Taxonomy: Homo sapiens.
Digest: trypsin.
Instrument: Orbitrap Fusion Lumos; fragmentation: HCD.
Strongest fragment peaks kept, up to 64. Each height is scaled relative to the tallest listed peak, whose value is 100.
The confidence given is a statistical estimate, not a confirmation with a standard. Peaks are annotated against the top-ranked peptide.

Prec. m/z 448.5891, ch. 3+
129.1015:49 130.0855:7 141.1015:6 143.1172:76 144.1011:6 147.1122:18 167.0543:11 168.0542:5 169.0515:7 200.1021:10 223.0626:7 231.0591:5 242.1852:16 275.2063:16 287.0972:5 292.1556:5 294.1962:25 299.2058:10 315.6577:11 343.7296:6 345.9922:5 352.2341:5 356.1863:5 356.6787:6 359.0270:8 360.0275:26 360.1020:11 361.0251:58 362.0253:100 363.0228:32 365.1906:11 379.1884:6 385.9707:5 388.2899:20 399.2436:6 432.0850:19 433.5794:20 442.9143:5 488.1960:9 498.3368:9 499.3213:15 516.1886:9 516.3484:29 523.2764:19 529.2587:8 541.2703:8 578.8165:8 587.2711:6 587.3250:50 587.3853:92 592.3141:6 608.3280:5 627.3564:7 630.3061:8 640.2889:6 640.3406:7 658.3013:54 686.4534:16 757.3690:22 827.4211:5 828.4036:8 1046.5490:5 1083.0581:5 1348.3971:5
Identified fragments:
  147.1122 y1 +K
  275.2063 y2 +K
  388.2899 y3 +L
  516.3484 y4 +Q
  587.3853 y5 +A
  294.1962 y5^2
  686.4534 y6 +V
  343.7296 y6^2
  523.2764 y9^2 +DDE
  587.3250 y10^2 +K
  299.2058 b2 +[Carbamidomethyl]-LK
  529.2587 b4 +DD
  658.3013 b5 +E
  757.3690 b6 +V
  379.1884 b6^2
  828.4036 b7 +A
  129.1015 y1-H2O
  130.0855 y1-NH3
  498.3368 y4-H2O
  499.3213 y4-NH3
  399.2436 y7-H2O^2
  578.8165 y10-NH3^2
  141.1015 b2-H2O^2
  640.2889 b5-H2O
  143.1172 a1
  630.3061 a5
  442.9143 precursor-NH3^3
  200.1021 int AQ
  231.0591 int DD
  242.1852 int LK
  360.1020 int DDE
  488.1960 int KDDE
Peptide call: [Carbamidomethyl]-LKDDEVAQLKK
Confidence in the match: 85%
Other candidates: none
Theoretical neutral mass: 1342.7456 Da | Matched intensity: 60% | Backbone bonds with an ion: 9 of 10 | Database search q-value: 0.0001 | Protein: L-lactate dehydrogenase B chain (LDHB, P07195) | Protein positions: 309-319 | Neutral mass: 1342.745 Da